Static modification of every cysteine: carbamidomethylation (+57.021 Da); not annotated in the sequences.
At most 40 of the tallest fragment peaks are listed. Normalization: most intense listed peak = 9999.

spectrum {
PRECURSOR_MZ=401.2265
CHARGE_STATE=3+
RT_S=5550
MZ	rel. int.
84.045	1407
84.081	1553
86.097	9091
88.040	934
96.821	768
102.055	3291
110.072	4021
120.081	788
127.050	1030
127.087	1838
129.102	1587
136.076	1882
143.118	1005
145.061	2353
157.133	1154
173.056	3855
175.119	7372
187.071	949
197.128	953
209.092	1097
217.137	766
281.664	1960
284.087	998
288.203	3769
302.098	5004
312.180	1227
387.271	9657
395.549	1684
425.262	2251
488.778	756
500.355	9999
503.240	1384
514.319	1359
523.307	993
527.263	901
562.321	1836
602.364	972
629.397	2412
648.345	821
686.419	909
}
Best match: KN(-17.03)GMLLHIHR
Probability correct: 75%
Fragment annotation: 84.081: imm. K-NH3, 86.097: imm. L/I, 110.072: imm. H, 175.119: y1, 209.092: b2-NH3, 281.664: y4^2, 312.180: y2, 395.549: parent-NH3^3, 425.262: y3, 488.778: y8^2, 527.263: b5, 562.321: y4

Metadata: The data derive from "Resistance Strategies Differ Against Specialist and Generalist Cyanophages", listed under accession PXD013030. Sample conditions: organism: Synechococcus; treatment: uninfected. Peptides were generated by digestion with trypsin. Instrument: Q Exactive (fragmentation by HCD).